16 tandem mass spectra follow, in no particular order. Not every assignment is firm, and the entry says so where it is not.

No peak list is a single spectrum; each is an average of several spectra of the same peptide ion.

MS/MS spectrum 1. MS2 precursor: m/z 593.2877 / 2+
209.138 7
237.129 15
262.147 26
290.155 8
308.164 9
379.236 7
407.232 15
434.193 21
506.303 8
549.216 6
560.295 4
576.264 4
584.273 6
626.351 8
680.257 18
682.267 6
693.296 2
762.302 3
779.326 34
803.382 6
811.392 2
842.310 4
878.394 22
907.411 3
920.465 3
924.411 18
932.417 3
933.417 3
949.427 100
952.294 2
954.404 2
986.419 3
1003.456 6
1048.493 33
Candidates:
1) HVAVVMDGN(deam)SR: near certain, 99%
Peak labels:
209.138 7 a2
237.129 15 b2
262.147 26 y2
290.155 8 b3-H2O
308.164 9 b3
379.236 7 a4
407.232 15 b4
434.193 21 y4
506.303 8 b5
549.216 6 y5
560.295 4 ?
576.264 4 ?
584.273 6 parent-H2O^2
626.351 8 ?
680.257 18 y6
682.267 6 ?
693.296 2 ?
762.302 3 y7-NH3
779.326 34 y7
803.382 6 ?
811.392 2 ?
842.310 4 ?
878.394 22 y8
907.411 3 ?
920.465 3 ?
924.411 18 b9
932.417 3 y9-NH3
933.417 3 y9-NH3 iso1
949.427 100 y9
952.294 2 ?
954.404 2 ?
986.419 3 ?
1003.456 6 ?
1048.493 33 y10

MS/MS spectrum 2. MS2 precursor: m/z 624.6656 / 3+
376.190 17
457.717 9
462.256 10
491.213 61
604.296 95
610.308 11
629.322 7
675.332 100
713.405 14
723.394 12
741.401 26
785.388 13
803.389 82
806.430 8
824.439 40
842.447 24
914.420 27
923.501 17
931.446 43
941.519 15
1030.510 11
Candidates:
1) IAGSLEGLTVQQALDSNR: very likely, 90%
Peak labels:
376.190 17 y3
457.717 9 y8-NH3^2
462.256 10 ?
491.213 61 y4
604.296 95 y5
610.308 11 b7-H2O
629.322 7 ?
675.332 100 y6
713.405 14 a8
723.394 12 b8-H2O
741.401 26 b8
785.388 13 y7-H2O
803.389 82 y7
806.430 8 ?
824.439 40 b9-H2O
842.447 24 b9
914.420 27 y8-NH3
923.501 17 b10-H2O
931.446 43 y8
941.519 15 b10
1030.510 11 y9

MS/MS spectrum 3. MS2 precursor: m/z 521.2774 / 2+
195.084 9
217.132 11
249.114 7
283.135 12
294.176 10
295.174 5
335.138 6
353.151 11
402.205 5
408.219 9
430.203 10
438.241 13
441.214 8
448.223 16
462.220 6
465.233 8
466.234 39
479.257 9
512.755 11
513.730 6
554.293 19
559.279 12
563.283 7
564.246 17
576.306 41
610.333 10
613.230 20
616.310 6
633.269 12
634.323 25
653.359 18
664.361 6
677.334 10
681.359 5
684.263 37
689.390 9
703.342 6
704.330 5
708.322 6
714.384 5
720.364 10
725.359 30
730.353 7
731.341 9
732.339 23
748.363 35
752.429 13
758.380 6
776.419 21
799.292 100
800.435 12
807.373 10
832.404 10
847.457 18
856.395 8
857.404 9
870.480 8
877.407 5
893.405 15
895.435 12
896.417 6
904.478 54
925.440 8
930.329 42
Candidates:
1) HGASLPANFK: near certain, 99%
Peak labels:
195.084 9 b2
217.132 11 ?
249.114 7 ?
283.135 12 PAN internal
294.176 10 y2
295.174 5 ?
335.138 6 b4-H2O
353.151 11 b4
402.205 5 ?
408.219 9 y3
430.203 10 PANF internal
438.241 13 a5
441.214 8 ?
448.223 16 b9^2
462.220 6 ?
465.233 8 ?
466.234 39 b5
479.257 9 y4
512.755 11 parent-NH3^2
513.730 6 ?
554.293 19 ?
559.279 12 y5-NH3
563.283 7 b6
564.246 17 ?
576.306 41 y5
610.333 10 ?
613.230 20 ?
616.310 6 b7-H2O
633.269 12 ?
634.323 25 b7
653.359 18 ?
664.361 6 ?
677.334 10 ?
681.359 5 ?
684.263 37 ?
689.390 9 y6
703.342 6 ?
704.330 5 ?
708.322 6 ?
714.384 5 ?
720.364 10 a8
725.359 30 ?
730.353 7 b8-H2O
731.341 9 b8-NH3
732.339 23 ?
748.363 35 b8
752.429 13 ?
758.380 6 ?
776.419 21 y7
799.292 100 ?
800.435 12 ?
807.373 10 ?
832.404 10 ?
847.457 18 y8
856.395 8 ?
857.404 9 ?
870.480 8 ?
877.407 5 ?
893.405 15 ?
895.435 12 b9
896.417 6 ?
904.478 54 y9
925.440 8 ?
930.329 42 ?

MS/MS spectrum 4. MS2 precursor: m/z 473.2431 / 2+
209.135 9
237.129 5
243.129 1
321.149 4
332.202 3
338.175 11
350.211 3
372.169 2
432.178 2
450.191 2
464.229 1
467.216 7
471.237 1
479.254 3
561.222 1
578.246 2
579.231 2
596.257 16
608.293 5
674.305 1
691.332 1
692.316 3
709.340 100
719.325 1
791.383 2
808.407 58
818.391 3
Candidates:
1) HVIEEYR: near certain, 99%
Peak labels:
209.135 9 a2
237.129 5 b2
243.129 1 IE internal
321.149 4 y2-NH3
332.202 3 b3-H2O
338.175 11 y2
350.211 3 b3
372.169 2 IEE internal
432.178 2 ?
450.191 2 y3-NH3
464.229 1 parent-H2O^2
467.216 7 y3
471.237 1 VIEE internal
479.254 3 b4
561.222 1 ?
578.246 2 y4-H2O
579.231 2 y4-NH3
596.257 16 y4
608.293 5 b5
674.305 1 ?
691.332 1 y5-H2O
692.316 3 y5-NH3
709.340 100 y5
719.325 1 ?
791.383 2 y6-NH3
808.407 58 y6
818.391 3 ?

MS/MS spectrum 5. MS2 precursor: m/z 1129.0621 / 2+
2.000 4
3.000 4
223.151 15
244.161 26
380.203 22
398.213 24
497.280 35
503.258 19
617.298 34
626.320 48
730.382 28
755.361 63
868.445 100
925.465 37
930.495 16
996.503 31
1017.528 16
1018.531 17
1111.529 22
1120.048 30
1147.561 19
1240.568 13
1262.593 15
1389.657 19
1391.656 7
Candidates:
1) HIFVEELGADESSLLNC(cam)VPK: near certain, 99%
Peak labels:
2.000 4 ?
3.000 4 ?
223.151 15 a2
244.161 26 y2
380.203 22 b3-H2O
398.213 24 b3
497.280 35 b4
503.258 19 y4
617.298 34 y5
626.320 48 b5
730.382 28 y6
755.361 63 b6
868.445 100 b7
925.465 37 b8
930.495 16 y8
996.503 31 b9
1017.528 16 y9
1018.531 17 y9 iso1
1111.529 22 b10
1120.048 30 parent-H2O^2
1147.561 19 ?
1240.568 13 b11
1262.593 15 ?
1389.657 19 y13
1391.656 7 ?

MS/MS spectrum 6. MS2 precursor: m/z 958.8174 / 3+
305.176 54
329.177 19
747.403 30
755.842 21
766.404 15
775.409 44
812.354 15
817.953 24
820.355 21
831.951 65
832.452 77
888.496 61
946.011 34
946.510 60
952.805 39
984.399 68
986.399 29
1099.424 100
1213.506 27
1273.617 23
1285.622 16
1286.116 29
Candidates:
1) IGGTPAVIHYLLEQGLLDGDC(cam)M(ox)TVTGK: very likely, 90%
Peak labels:
305.176 54 y3
329.177 19 b4
747.403 30 ?
755.842 21 y14^2
766.404 15 b15-H2O^2
775.409 44 b15^2
812.354 15 y7
817.953 24 ?
820.355 21 y15^2
831.951 65 b16^2
832.452 77 b16^2 iso1
888.496 61 b17^2
946.011 34 b18^2
946.510 60 b18^2 iso1
952.805 39 parent-H2O^3
984.399 68 y9
986.399 29 ?
1099.424 100 y10
1213.506 27 ?
1273.617 23 y23^2
1285.622 16 b24^2
1286.116 29 b24^2 iso1

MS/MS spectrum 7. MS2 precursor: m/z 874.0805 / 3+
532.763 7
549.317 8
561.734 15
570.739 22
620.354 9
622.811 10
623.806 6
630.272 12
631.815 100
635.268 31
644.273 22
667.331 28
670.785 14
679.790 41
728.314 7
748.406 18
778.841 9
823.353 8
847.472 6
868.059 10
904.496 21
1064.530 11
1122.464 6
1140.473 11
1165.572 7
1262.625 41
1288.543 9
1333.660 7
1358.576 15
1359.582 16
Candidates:
1) KPM(ox)ESSFTDTFAPTC(cam)GVQATTLSK: very likely, 90%
Peak labels:
532.763 7 y10^2
549.317 8 y5
561.734 15 b10-H2O^2
570.739 22 b10^2
620.354 9 y6
622.811 10 y12-H2O^2
623.806 6 ?
630.272 12 ?
631.815 100 y12^2
635.268 31 b11-H2O^2
644.273 22 b11^2
667.331 28 y13^2
670.785 14 b12-H2O^2
679.790 41 b12^2
728.314 7 b13^2
748.406 18 y7
778.841 9 b14^2
823.353 8 b7
847.472 6 y8
868.059 10 parent-H2O^3
904.496 21 y9
1064.530 11 y10
1122.464 6 b10-H2O
1140.473 11 b10
1165.572 7 y11
1262.625 41 y12
1288.543 9 ?
1333.660 7 y13
1358.576 15 b12
1359.582 16 b12 iso1

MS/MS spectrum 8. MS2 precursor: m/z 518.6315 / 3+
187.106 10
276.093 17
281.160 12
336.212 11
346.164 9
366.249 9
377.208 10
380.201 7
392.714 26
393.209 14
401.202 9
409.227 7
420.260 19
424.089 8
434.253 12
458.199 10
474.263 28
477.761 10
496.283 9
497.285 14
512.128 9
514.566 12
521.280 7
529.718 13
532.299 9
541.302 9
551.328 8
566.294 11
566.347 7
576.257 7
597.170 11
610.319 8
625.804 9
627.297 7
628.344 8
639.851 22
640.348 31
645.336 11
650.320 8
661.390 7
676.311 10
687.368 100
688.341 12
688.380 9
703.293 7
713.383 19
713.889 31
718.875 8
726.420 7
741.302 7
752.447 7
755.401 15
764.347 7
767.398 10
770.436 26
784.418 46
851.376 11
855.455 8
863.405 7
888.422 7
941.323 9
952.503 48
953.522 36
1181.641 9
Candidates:
1) KFPTKPAPPSQTVR: near certain, 99%
Peak labels:
187.106 10 ?
276.093 17 ?
281.160 12 ?
336.212 11 ?
346.164 9 ?
366.249 9 ?
377.208 10 b7-NH3^2
380.201 7 ?
392.714 26 y7^2
393.209 14 y7^2 iso1
401.202 9 ?
409.227 7 ?
420.260 19 ?
424.089 8 ?
434.253 12 b8^2
458.199 10 ?
474.263 28 b4
477.761 10 ?
496.283 9 ?
497.285 14 ?
512.128 9 ?
514.566 12 ?
521.280 7 ?
529.718 13 ?
532.299 9 ?
541.302 9 ?
551.328 8 ?
566.294 11 ?
566.347 7 ?
576.257 7 ?
597.170 11 ?
610.319 8 ?
625.804 9 ?
627.297 7 ?
628.344 8 ?
639.851 22 y12^2
640.348 31 y12^2 iso1
645.336 11 ?
650.320 8 ?
661.390 7 ?
676.311 10 ?
687.368 100 y6
688.341 12 ?
688.380 9 y6 iso1
703.293 7 ?
713.383 19 y13^2
713.889 31 y13^2 iso1
718.875 8 ?
726.420 7 ?
741.302 7 ?
752.447 7 ?
755.401 15 ?
764.347 7 ?
767.398 10 y7-NH3
770.436 26 b7
784.418 46 y7
851.376 11 ?
855.455 8 y8
863.405 7 ?
888.422 7 ?
941.323 9 ?
952.503 48 y9
953.522 36 y9 iso1
1181.641 9 y11

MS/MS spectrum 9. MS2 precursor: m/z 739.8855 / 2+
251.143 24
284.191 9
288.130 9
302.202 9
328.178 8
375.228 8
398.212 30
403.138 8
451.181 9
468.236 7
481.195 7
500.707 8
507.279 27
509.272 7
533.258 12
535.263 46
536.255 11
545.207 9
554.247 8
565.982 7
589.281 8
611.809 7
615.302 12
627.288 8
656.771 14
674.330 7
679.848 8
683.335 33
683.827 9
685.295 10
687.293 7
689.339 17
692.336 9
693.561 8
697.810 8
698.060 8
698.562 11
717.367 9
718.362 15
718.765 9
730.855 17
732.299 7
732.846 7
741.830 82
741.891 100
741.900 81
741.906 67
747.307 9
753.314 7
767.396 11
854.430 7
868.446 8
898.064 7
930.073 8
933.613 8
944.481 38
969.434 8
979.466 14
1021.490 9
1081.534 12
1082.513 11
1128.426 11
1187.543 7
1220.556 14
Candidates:
1) IHFHPSEEELLK: very likely, 90%
Peak labels:
251.143 24 b2
284.191 9 ?
288.130 9 ?
302.202 9 ?
328.178 8 ?
375.228 8 ?
398.212 30 b3
403.138 8 ?
451.181 9 HPSE internal
468.236 7 ?
481.195 7 ?
500.707 8 ?
507.279 27 a4
509.272 7 ?
533.258 12 ?
535.263 46 b4
536.255 11 ?
545.207 9 ?
554.247 8 ?
565.982 7 ?
589.281 8 ?
611.809 7 ?
615.302 12 ?
627.288 8 ?
656.771 14 ?
674.330 7 y11-H2O^2
679.848 8 ?
683.335 33 y11^2
683.827 9 y11^2 iso1
685.295 10 PSEEEL internal
687.293 7 ?
689.339 17 ?
692.336 9 ?
693.561 8 ?
697.810 8 ?
698.060 8 ?
698.562 11 ?
717.367 9 ?
718.362 15 ?
718.765 9 ?
730.855 17 parent-H2O^2
732.299 7 ?
732.846 7 ?
741.830 82 ?
741.891 100 ?
741.900 81 ?
741.906 67 ?
747.307 9 ?
753.314 7 ?
767.396 11 ?
854.430 7 ?
868.446 8 ?
898.064 7 ?
930.073 8 ?
933.613 8 ?
944.481 38 y8
969.434 8 ?
979.466 14 ?
1021.490 9 ?
1081.534 12 y9
1082.513 11 ?
1128.426 11 ?
1187.543 7 ?
1220.556 14 ?

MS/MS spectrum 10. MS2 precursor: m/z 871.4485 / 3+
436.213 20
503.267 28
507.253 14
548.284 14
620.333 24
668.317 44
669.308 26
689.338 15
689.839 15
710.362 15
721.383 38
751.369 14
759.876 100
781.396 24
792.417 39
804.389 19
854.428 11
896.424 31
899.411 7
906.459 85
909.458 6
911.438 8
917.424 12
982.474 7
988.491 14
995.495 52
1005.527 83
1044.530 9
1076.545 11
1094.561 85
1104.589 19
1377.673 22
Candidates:
1) LADPDGVLDVVPADMVVNATLASMAK: near certain, 99%
Peak labels:
436.213 20 y4
503.267 28 y10^2
507.253 14 y5
548.284 14 ?
620.333 24 y6
668.317 44 b7
669.308 26 ?
689.338 15 ?
689.839 15 ?
710.362 15 ?
721.383 38 y7
751.369 14 y15-NH3^2
759.876 100 y15^2
781.396 24 b8
792.417 39 y8
804.389 19 ?
854.428 11 ?
896.424 31 b9
899.411 7 ?
906.459 85 y9
909.458 6 ?
911.438 8 ?
917.424 12 ?
982.474 7 ?
988.491 14 y10-NH3
995.495 52 b10
1005.527 83 y10
1044.530 9 ?
1076.545 11 b11-H2O
1094.561 85 b11
1104.589 19 y11
1377.673 22 b14

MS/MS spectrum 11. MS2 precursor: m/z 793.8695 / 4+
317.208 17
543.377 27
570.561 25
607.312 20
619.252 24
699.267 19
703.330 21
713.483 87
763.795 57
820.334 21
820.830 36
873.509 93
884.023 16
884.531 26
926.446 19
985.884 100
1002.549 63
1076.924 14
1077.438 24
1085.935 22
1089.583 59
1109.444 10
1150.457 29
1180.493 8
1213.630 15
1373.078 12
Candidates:
1) IHHDAQYEDAGC(cam)EISEDLSEC(cam)GLIIGIK: very likely, 90%
Peak labels:
317.208 17 y3
543.377 27 y5
570.561 25 ?
607.312 20 ?
619.252 24 b11^2
699.267 19 b12^2
703.330 21 ?
713.483 87 y7
763.795 57 b13^2
820.334 21 b14^2
820.830 36 b14^2 iso1
873.509 93 y8
884.023 16 ?
884.531 26 ?
926.446 19 ?
985.884 100 b17^2
1002.549 63 y9
1076.924 14 b19-H2O^2
1077.438 24 b19-NH3^2
1085.935 22 b19^2
1089.583 59 y10
1109.444 10 b9
1150.457 29 b20^2
1180.493 8 b10
1213.630 15 ?
1373.078 12 ?

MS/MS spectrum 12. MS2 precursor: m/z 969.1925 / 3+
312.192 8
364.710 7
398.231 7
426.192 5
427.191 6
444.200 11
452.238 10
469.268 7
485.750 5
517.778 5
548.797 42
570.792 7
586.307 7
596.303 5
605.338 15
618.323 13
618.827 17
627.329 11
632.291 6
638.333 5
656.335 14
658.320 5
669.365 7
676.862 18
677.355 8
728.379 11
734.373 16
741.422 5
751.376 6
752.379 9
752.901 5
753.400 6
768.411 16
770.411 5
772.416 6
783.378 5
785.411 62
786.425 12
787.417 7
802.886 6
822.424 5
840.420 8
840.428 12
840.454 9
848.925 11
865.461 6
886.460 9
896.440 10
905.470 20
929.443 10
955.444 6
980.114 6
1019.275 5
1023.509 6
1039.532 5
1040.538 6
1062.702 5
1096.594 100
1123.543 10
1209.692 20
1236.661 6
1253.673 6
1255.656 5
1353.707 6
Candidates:
1) IVANAEGIAEATIVDTQIPLTGPNSVVGR: very likely, 90%
Peak labels:
312.192 8 ?
364.710 7 ?
398.231 7 b4
426.192 5 ?
427.191 6 ?
444.200 11 VDTQ internal
452.238 10 b5-NH3
469.268 7 b5
485.750 5 ?
517.778 5 ?
548.797 42 y11^2
570.792 7 ?
586.307 7 ?
596.303 5 ?
605.338 15 y12^2
618.323 13 ?
618.827 17 ?
627.329 11 ?
632.291 6 ?
638.333 5 ?
656.335 14 ?
658.320 5 ?
669.365 7 y13^2
676.862 18 ?
677.355 8 ?
728.379 11 y7
734.373 16 ?
741.422 5 ?
751.376 6 b8-NH3
752.379 9 ?
752.901 5 ?
753.400 6 ?
768.411 16 b8
770.411 5 ?
772.416 6 ?
783.378 5 ?
785.411 62 y8
786.425 12 y8 iso1
787.417 7 y8 iso2
802.886 6 ?
822.424 5 b9-NH3
840.420 8 ?
840.428 12 ?
840.454 9 ?
848.925 11 ?
865.461 6 ?
886.460 9 y9
896.440 10 ?
905.470 20 ?
929.443 10 ?
955.444 6 ?
980.114 6 ?
1019.275 5 ?
1023.509 6 ?
1039.532 5 b11
1040.538 6 b11 iso1
1062.702 5 ?
1096.594 100 y11
1123.543 10 b12-NH3
1209.692 20 y12
1236.661 6 ?
1253.673 6 b13
1255.656 5 ?
1353.707 6 ?

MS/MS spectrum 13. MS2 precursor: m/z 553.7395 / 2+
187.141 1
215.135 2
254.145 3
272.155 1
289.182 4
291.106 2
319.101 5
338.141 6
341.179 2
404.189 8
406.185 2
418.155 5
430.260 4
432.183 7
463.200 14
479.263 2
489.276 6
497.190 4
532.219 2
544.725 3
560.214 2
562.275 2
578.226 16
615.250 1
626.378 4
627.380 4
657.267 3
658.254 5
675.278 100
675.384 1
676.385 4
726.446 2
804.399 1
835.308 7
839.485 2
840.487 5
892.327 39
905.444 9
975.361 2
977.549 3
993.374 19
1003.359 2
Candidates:
1) ITGC(cam)PN(deam)GC(cam)AR: near certain, 99%
Peak labels:
187.141 1 a2
215.135 2 b2
254.145 3 b3-H2O
272.155 1 b3
289.182 4 ?
291.106 2 ?
319.101 5 TGC(cam) internal
338.141 6 y6^2
341.179 2 ?
404.189 8 a4
406.185 2 y3
418.155 5 y7^2
430.260 4 ?
432.183 7 b4
463.200 14 y4
479.263 2 ?
489.276 6 ?
497.190 4 y9^2
532.219 2 ?
544.725 3 parent-H2O^2
560.214 2 ?
562.275 2 ?
578.226 16 y5
615.250 1 ?
626.378 4 ?
627.380 4 ?
657.267 3 ?
658.254 5 y6-NH3
675.278 100 y6
675.384 1 ?
676.385 4 ?
726.446 2 ?
804.399 1 ?
835.308 7 y7
839.485 2 ?
840.487 5 ?
892.327 39 y8
905.444 9 ?
975.361 2 y9-H2O
977.549 3 ?
993.374 19 y9
1003.359 2 ?

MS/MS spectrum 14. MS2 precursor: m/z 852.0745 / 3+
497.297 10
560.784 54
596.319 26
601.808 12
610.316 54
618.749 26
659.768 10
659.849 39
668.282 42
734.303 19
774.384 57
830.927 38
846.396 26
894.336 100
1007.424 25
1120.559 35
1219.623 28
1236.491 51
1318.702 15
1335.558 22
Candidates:
1) GVLNIVHGTNDVVNN(deam)IC(cam)DDEDIK: toss-up, 55%
2) GVLNIVHGTNDVVN(deam)NIC(cam)DDEDIK: long shot, 35%
The fragments leave the site open.
Peak labels (top candidate):
497.297 10 b5
560.784 54 b11^2
596.319 26 ?
601.808 12 b12-NH3^2
610.316 54 b12^2
618.749 26 y10^2
659.768 10 y11-NH3^2
659.849 39 b13^2
668.282 42 y11^2
734.303 19 y6
774.384 57 b15^2
830.927 38 b16^2
846.396 26 parent-NH3^3
894.336 100 y7
1007.424 25 y8
1120.559 35 b11
1219.623 28 b12
1236.491 51 y10
1318.702 15 b13
1335.558 22 y11

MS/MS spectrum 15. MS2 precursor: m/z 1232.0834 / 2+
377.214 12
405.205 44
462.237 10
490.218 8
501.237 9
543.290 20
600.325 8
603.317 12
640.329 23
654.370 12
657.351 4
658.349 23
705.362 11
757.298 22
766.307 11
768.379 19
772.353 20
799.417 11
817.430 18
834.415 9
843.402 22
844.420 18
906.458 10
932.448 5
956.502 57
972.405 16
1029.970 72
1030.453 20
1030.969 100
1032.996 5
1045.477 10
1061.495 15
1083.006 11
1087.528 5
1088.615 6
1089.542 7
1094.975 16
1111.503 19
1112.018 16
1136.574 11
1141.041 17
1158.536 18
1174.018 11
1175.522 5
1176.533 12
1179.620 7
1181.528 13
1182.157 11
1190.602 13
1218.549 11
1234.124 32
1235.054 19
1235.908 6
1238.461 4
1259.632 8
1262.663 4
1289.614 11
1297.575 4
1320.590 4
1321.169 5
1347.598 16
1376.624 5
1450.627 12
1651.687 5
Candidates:
1) LAGYPTTLDEDEAMLADGNLEPK: near certain, 99%
Peak labels:
377.214 12 a4
405.205 44 b4
462.237 10 ?
490.218 8 ?
501.237 9 ?
543.290 20 ?
600.325 8 y5
603.317 12 b6
640.329 23 y6-NH3
654.370 12 ?
657.351 4 y6
658.349 23 ?
705.362 11 ?
757.298 22 ?
766.307 11 ?
768.379 19 ?
772.353 20 y7
799.417 11 b8-H2O
817.430 18 b8
834.415 9 ?
843.402 22 y8
844.420 18 ?
906.458 10 ?
932.448 5 b9
956.502 57 y9
972.405 16 y18-H2O^2
1029.970 72 y19^2
1030.453 20 ?
1030.969 100 ?
1032.996 5 ?
1045.477 10 ?
1061.495 15 b10
1083.006 11 ?
1087.528 5 y10
1088.615 6 ?
1089.542 7 ?
1094.975 16 ?
1111.503 19 y20^2
1112.018 16 y20^2 iso1
1136.574 11 ?
1141.041 17 ?
1158.536 18 b11-H2O
1174.018 11 ?
1175.522 5 y22^2
1176.533 12 b11
1179.620 7 ?
1181.528 13 ?
1182.157 11 ?
1190.602 13 ?
1218.549 11 ?
1234.124 32 ?
1235.054 19 ?
1235.908 6 ?
1238.461 4 ?
1259.632 8 ?
1262.663 4 ?
1289.614 11 ?
1297.575 4 ?
1320.590 4 ?
1321.169 5 ?
1347.598 16 ?
1376.624 5 b13
1450.627 12 ?
1651.687 5 ?

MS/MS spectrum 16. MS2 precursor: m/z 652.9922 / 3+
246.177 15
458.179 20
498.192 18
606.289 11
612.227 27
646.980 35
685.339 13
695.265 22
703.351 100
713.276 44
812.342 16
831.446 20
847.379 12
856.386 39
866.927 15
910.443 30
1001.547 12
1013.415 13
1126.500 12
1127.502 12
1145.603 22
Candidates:
1) HSSDANTVGSGLKPGTSDVK: near certain, 99%
Peak labels:
246.177 15 y2
458.179 20 PGTSD internal
498.192 18 b5
606.289 11 ?
612.227 27 b6
646.980 35 parent-H2O^3
685.339 13 y7-H2O
695.265 22 b7-H2O
703.351 100 y7
713.276 44 b7
812.342 16 b8
831.446 20 y8
847.379 12 b18-H2O^2
856.386 39 b18^2
866.927 15 y18^2
910.443 30 y19^2
1001.547 12 y10
1013.415 13 b11
1126.500 12 b12
1127.502 12 b12 iso1
1145.603 22 y12

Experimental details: Sample from Zea mays. The technique used to fragment the peptides was CID.